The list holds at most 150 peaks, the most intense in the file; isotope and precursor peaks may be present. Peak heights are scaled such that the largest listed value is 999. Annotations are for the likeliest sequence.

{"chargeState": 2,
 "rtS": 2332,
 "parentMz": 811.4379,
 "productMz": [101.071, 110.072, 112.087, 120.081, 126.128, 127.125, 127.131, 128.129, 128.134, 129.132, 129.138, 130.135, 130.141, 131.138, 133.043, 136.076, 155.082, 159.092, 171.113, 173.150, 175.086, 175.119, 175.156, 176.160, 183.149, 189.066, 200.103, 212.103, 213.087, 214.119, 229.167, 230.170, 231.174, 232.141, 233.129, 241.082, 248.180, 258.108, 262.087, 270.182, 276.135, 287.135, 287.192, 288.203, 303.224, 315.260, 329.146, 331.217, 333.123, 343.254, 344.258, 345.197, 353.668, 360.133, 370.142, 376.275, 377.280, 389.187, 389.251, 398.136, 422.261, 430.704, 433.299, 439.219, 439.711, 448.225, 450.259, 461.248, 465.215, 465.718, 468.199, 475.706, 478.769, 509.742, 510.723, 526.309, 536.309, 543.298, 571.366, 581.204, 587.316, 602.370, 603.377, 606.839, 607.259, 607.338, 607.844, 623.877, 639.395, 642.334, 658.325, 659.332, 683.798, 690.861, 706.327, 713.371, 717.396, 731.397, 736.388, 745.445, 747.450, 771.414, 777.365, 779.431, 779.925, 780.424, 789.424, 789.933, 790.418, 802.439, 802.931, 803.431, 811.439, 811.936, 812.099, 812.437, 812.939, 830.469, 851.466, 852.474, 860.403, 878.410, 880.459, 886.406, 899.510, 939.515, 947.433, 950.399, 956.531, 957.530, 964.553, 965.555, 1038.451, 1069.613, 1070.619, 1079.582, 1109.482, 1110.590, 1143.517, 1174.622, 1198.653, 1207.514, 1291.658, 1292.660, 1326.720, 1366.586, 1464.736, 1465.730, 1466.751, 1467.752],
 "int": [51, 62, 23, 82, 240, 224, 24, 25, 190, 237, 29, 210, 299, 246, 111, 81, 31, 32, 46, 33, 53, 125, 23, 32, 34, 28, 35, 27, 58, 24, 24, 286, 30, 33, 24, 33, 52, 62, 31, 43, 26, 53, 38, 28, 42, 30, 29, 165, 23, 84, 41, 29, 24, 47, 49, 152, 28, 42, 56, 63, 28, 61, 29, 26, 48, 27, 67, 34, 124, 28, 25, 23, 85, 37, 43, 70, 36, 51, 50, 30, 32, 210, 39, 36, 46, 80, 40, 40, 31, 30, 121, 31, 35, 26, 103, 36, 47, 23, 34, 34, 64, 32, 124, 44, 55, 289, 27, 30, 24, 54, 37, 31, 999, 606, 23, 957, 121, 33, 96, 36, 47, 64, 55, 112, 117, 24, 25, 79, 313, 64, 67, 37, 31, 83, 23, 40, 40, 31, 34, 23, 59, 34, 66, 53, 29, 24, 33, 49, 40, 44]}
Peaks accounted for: y1 376.275; y2 536.309; y5 851.466; y6 964.553; y7 1079.582; y9 1291.658; b1 331.217; b3 543.298; b4 658.325; b5 771.414; b7 939.515; a1 303.224; precursor-H2O++ 802.439; precursor++ 811.439; imm F 120.081; imm C(cam) 133.043; intact tag 230.170; reporter 126.128; reporter 127.125; reporter 127.131; reporter 128.129; reporter 128.134; reporter 129.132; reporter 129.138; reporter 130.135; reporter 130.141; reporter 131.138; intact tag M+1 231.174; y1 M+1 377.280; b4 M+1 659.332; precursor++ M+1 811.936; precursor++ M+2 812.437; precursor++ M+3 812.939; y5 M+1 852.474; y6 M+1 965.555; y9 M+1 1292.660
Sequences that fit:
- (tmt)-TPDDLPAFC(cam)K(tmt) - 95%
PTMs: a TMT 6/10/11-plex tag on the N-terminus, carbamidomethylation on C9 and a TMT 6/10/11-plex tag on K10
Formula: C67[13C]8H118N14[15N]2O21S
Error: +1.6 ppm
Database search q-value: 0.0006
Source protein: Protease (DQK91_14170, A0A6P1ZHW7)
Residues: 157-166
Order not shown by the fragments: P2-D3, P6-A7
Another precursor seems to contribute: (tmt)-M(ox)DDVATC(cam)AQEIGPYLHTLR, 3+, precursor 812.40. Ions: y1 175.119; y2 288.203; y3 389.251; y4 526.309; b3 607.259; y5 639.395; b4 706.327; b5 777.365; b6 878.410; y7 899.510; y8 956.531; b7 1038.451; y9 1069.613; b8 1109.482; y10 1198.653; y11 1326.720; b10 1366.586

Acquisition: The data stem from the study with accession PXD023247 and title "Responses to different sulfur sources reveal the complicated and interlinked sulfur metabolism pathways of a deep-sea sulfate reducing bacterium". The specimen is from Oceanidesulfovibrio marinus. The sample: run type: fraction series; strain: CS1; material: cells. The sample was digested using trypsin. Acquired on Q Exactive Plus with HCD.